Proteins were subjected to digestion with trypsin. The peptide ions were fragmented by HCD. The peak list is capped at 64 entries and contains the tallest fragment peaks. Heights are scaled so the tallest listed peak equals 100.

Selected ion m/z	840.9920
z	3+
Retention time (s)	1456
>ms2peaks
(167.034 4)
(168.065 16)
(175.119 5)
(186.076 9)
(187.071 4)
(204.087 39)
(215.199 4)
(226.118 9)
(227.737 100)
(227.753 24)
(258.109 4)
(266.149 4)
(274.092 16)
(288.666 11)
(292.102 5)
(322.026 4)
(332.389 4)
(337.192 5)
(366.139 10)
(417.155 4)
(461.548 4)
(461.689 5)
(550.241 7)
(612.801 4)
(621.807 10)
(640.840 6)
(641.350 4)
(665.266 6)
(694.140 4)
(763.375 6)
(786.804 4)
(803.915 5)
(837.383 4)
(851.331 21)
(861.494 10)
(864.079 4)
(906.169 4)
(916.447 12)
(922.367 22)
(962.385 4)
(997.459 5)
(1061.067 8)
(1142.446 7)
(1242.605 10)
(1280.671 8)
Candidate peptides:
1. GQC[Carbamidomethyl]ANGTC[Carbamidomethyl]LC[Carbamidomethyl]QEGYAGEDC[Carbamidomethyl]SQR (0.90)
PTMs: carbamidomethylation on C3, carbamidomethylation on C8, carbamidomethylation on C10 and carbamidomethylation on C19
Mass error: +0.8 ppm
Share of listed intensity explained: 18%
Backbone bonds with an ion: 8 of 21
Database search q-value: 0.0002
Matched peaks: 175.119 = y1 +R; 550.241 = y4 +C[Carbamidomethyl]SQ; 665.266 = y5 +D; 851.331 = y7 +GE; 922.367 = y8 +A; 461.689 = y8++; 1142.446 = y10 +GY; 417.155 = b4; 962.385 = b9